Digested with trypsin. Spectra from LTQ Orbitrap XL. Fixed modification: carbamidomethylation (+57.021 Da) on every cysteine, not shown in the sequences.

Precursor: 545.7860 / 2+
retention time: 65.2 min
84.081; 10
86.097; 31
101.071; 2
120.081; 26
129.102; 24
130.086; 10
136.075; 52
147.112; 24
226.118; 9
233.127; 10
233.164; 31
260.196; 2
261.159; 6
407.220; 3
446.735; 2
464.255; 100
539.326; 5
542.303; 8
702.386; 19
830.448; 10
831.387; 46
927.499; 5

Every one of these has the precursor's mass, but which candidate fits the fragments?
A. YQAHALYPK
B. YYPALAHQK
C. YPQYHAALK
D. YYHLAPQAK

C, namely YPQYHAALK.

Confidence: high, 99%
Annotated peaks: 84.081: K-NH3 immonium; 86.097: L/I immonium; 101.071: Q immonium; 129.102: y1-H2O; 130.086: y1-NH3; 136.075: Y immonium; 147.112: y1; 226.118: int PQ; 233.127: a2; 260.196: y2; 407.220: y7-NH3²⁺; 464.255: y8²⁺; 539.326: y5; 702.386: y6; 830.448: y7; 927.499: y8